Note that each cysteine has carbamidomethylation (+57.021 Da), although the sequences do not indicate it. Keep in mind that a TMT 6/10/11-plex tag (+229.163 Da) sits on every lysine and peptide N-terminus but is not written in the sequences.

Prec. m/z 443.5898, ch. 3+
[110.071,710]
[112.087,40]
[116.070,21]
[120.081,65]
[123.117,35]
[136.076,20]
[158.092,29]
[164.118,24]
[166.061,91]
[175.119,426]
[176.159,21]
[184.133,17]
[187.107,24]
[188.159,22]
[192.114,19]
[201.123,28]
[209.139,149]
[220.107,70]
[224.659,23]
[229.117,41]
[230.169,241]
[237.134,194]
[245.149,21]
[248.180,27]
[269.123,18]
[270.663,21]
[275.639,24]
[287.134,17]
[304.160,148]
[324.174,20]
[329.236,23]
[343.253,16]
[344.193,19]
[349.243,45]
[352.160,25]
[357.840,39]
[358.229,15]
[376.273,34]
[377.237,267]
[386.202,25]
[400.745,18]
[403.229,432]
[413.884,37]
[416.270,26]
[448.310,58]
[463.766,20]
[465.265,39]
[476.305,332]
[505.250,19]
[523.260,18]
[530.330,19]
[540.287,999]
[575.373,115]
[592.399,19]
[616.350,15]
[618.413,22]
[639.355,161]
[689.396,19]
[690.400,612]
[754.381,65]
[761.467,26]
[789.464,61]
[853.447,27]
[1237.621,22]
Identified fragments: 175.119 (y1 +R) | 304.160 (y2 +E) | 403.229 (y3 +V) | 540.287 (y4 +H) | 639.355 (y5 +V) | 754.381 (y6 +D) | 853.447 (y7 +V) | 377.237 (b1 +F) | 476.305 (b2 +V) | 575.373 (b3 +V) | 690.400 (b4 +D) | 789.464 (b5 +V) | 463.766 (b6 2+ +H) | 158.092 (y1-NH3) | 287.134 (y2-NH3) | 386.202 (y3-NH3) | 523.260 (y4-NH3) | 349.243 (a1) | 448.310 (a2) | 201.123 (internal VE-CO) | 209.139 (internal VH-CO) | 229.117 (internal VE) | 237.134 (internal VH) | 352.160 (internal DVH) | 110.071 (imm H) | 112.087 (imm R-NH3) | 120.081 (imm F) | 230.169 (intact tag)
Interpretation: FVVDVHVER
Assignment confidence: 0.99
Formula: C58[13C]4H98N15[15N]O16
Precursor mass error: +1.8 ppm
Intensity explained: 85%
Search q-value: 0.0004
Protein: UBA domain-containing protein (NEMVEDRAFT_v1g242771, A7S4C6)
Species: Nematostella vectensis
Residues whose order the peaks leave open: none

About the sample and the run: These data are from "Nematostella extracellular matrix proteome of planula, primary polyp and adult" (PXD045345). Source organism: Nematostella vectensis. Conditions of this sample: material: decellularized mesoglea (extracellular matrix). The peptides result from digestion with trypsin. Run on Q Exactive.